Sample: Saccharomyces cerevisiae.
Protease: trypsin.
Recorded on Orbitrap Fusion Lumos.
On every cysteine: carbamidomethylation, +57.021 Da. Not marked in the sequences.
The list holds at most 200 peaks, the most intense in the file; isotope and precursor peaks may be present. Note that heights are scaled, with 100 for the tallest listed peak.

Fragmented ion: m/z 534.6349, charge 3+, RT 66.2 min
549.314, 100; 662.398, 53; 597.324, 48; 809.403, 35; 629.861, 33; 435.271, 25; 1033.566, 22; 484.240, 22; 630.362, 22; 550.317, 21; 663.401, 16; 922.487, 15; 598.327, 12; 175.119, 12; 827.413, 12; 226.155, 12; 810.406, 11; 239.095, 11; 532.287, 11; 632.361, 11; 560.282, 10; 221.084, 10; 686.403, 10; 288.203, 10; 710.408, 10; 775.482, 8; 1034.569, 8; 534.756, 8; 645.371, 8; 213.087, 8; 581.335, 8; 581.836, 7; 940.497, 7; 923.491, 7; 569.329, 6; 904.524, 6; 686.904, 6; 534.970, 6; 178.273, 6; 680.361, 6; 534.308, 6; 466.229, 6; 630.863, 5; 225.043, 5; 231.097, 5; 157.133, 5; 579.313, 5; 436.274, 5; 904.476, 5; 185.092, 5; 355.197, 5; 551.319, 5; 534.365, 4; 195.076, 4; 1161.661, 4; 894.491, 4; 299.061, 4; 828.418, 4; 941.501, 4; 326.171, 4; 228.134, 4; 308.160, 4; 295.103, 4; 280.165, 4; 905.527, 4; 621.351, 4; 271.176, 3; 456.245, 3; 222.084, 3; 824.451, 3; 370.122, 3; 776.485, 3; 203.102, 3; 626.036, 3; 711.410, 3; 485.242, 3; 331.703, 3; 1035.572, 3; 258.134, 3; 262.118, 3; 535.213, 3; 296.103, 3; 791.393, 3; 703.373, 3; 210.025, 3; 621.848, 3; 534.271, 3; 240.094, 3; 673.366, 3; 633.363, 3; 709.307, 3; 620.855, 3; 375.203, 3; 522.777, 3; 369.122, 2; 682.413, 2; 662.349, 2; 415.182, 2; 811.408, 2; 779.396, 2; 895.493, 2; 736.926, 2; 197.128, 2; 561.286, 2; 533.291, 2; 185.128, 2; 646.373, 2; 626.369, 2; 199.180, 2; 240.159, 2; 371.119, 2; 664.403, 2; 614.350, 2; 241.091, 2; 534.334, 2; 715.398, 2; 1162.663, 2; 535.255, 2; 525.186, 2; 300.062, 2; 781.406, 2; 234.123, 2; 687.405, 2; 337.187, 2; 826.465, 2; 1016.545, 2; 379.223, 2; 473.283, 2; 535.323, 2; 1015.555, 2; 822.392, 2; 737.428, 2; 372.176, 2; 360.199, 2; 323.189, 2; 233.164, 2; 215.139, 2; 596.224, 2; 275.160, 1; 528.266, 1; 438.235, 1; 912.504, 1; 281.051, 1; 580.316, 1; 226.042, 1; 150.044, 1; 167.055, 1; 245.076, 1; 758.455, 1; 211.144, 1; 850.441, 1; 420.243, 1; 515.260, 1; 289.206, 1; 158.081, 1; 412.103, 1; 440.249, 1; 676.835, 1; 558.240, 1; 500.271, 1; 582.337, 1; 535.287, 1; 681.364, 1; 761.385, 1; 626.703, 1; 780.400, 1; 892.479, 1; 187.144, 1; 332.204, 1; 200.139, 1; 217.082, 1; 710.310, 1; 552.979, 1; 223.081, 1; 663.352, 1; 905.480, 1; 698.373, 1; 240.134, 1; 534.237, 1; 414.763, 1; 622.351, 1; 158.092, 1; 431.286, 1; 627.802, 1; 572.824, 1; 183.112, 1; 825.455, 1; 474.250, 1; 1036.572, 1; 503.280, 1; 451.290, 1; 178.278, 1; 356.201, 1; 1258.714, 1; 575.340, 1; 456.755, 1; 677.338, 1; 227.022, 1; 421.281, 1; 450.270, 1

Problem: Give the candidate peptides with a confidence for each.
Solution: ETLPKEEILNFIR
Confidence: 99%

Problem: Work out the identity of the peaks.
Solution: 175.12 y1 | 288.20 y2 | 435.27 y3 | 549.31 y4 | 275.16 y4 2+ | 662.40 y5 | 331.70 y5 2+ | 775.48 y6 | 904.52 y7 | 1033.57 y8 | 1161.66 y9 | 581.34 y9 2+ | 1258.71 y10 | 629.86 y10 2+ | 420.24 y10 3+ | 686.40 y11 2+ | 736.93 y12 2+ | 231.10 b2 | 569.33 b5 | 698.37 b6 | 827.41 b7 | 940.50 b8 | 158.09 y1-NH3 | 271.18 y2-NH3 | 532.29 y4-NH3 | 645.37 y5-NH3 | 323.19 y5-NH3 2+ | 758.46 y6-NH3 | 1015.56 y8-H2O | 1016.55 y8-NH3 | 572.82 y9-NH3 2+ | 620.86 y10-H2O 2+ | 621.35 y10-NH3 2+ | 213.09 b2-H2O | 326.17 b3-H2O | 680.36 b6-H2O | 809.40 b7-H2O | 922.49 b8-H2O | 203.10 a2 | 912.50 a8 | 187.14 TL-CO internal | 197.13 TL-H2O internal | 200.14 LN-CO internal | 211.14 LP internal | 215.14 TL internal | 226.16 PK internal | 228.13 LN internal | 234.12 NF-CO internal | 262.12 NF internal | 337.19 PKE-H2O internal | 355.20 PKE internal | 372.18 EEI internal | 375.20 LNF internal | 484.24 PKEE internal | 500.27 KEEI internal | 597.32 PKEEI internal | 710.41 PKEEIL internal | 289.21 y2 13C | 332.20 y5 2+ 13C | 356.20 PKE internal 13C | 436.27 y3 13C | 485.24 PKEE internal 13C | 533.29 y4-NH3 13C | 550.32 y4 13C | 551.32 y4 13C2 | 581.84 y9 2+ 13C | 582.34 y9 2+ 13C2 | 598.33 PKEEI internal 13C | 621.85 y10-NH3 2+ 13C | 622.35 y10-NH3 2+ 13C2 | 630.36 y10 2+ 13C | 630.86 y10 2+ 13C2 | 646.37 y5-NH3 13C | 663.40 y5 13C | 664.40 y5 13C2 | 681.36 b6-H2O 13C | 686.90 y11 2+ 13C | 687.41 y11 2+ 13C2 | 711.41 PKEEIL internal 13C | 737.43 y12 2+ 13C | 776.49 y6 13C | 810.41 b7-H2O 13C | 811.41 b7-H2O 13C2 | 828.42 b7 13C | 905.53 y7 13C | 923.49 b8-H2O 13C | 941.50 b8 13C | 1034.57 y8 13C | 1035.57 y8 13C2 | 1036.57 y8 13C3 | 1162.66 y9 13C